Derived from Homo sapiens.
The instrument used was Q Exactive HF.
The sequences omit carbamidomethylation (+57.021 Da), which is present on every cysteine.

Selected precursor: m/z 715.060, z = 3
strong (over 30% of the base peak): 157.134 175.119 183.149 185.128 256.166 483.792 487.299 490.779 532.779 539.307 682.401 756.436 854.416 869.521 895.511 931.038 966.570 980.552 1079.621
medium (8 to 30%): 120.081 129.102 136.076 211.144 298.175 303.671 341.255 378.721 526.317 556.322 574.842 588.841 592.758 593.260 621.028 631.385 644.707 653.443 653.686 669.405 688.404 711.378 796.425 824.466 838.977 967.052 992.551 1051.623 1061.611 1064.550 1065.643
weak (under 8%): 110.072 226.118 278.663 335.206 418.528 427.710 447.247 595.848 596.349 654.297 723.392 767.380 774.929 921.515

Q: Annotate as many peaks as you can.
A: 175.12 = y1 +R, 487.30 = y4 +PSK, 654.30 = y5 +S[Phospho], 767.38 = y6 +L, 854.42 = y7 +S, 427.71 = y7++, 1064.55 = y9 +PL, 532.78 = y9++, 653.69 = y17+++, 185.13 = b2 +LA, 256.17 = b3 +A, 653.44 = b6 +LKR, 980.55 = b9 +PDD, 490.78 = b9++, 1079.62 = b10 +V, 588.84 = b11++ +P, 556.32 = y5-H3PO4, 278.66 = y5-H3PO4++, 669.41 = y6-H3PO4, 335.21 = y6-H3PO4++, 756.44 = y7-H3PO4, 378.72 = y7-H3PO4++, 869.52 = y8-H3PO4, 966.57 = y9-H3PO4, 483.79 = y9-H3PO4++, 1065.64 = y10-H3PO4, 774.93 = y14-H3PO4++, 838.98 = y15-H3PO4++, 895.51 = y16-H3PO4++, 931.04 = y17-H3PO4++, 1061.61 = b10-H2O, 157.13 = a2, 1051.62 = a10, 682.40 = p-H3PO4+++, 183.15 = int PL-CO, 211.14 = int PL, 298.18 = int PLS

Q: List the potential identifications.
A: LAALKRPDDVPLSLS[Phospho]PSKR
Confidence in the match: 98%